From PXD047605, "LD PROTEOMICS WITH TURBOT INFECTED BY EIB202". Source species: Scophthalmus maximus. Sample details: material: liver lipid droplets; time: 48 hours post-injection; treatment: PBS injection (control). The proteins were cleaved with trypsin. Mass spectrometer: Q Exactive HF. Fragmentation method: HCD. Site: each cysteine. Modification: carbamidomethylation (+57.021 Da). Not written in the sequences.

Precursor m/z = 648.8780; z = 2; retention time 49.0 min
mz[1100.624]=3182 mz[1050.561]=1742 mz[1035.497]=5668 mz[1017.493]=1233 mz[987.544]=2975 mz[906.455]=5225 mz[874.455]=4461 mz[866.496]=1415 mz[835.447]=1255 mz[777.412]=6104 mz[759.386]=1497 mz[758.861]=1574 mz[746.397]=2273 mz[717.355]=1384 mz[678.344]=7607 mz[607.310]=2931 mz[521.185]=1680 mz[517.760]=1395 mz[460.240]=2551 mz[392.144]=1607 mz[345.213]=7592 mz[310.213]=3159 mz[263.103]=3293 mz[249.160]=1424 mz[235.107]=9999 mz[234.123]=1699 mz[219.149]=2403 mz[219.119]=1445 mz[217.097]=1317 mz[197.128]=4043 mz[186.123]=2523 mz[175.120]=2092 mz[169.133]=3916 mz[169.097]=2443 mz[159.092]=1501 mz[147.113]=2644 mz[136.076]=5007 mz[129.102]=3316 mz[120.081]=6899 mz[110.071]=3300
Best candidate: PVLIQVAQLCR - confident
Theoretical neutral mass: 1295.7384 Da | Mass error: +2.4 ppm | Matched intensity: 20% | Cleavages seen: 5 of 10 | Order taken from the database: P1-V2, V6-C10
Fragment annotation: y7 (874.455), b2 (197.128), a2 (169.133), y9 (1100.624), b3 (310.213), y8 (987.544), y6 (746.397), y1 (175.120)